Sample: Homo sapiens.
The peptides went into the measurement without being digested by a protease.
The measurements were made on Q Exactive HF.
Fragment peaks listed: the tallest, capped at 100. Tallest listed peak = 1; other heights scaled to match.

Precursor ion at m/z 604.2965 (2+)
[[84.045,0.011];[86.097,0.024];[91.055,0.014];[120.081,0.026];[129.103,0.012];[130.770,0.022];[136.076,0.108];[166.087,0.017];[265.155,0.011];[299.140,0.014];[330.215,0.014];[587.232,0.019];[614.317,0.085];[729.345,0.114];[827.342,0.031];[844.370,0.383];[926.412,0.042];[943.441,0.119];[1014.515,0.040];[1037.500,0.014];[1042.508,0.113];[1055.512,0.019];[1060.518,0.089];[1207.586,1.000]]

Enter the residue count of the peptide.
It has 9 residues.

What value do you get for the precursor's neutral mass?
By the relation M = (m/z − 1.00728) × 2, M is 1206.578 Da.

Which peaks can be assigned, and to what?
  166.087 y1 +F
  265.155 y2 +V
  614.317 b4
  729.345 b5 +D
  844.370 b6 +D
  943.441 b7 +V
  1042.508 b8 +V
  827.342 b6-NH3
  926.412 b7-NH3
  1014.515 a8
  1207.586 parent
  120.081 immonium F

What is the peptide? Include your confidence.
RRWDDDVVF (secure)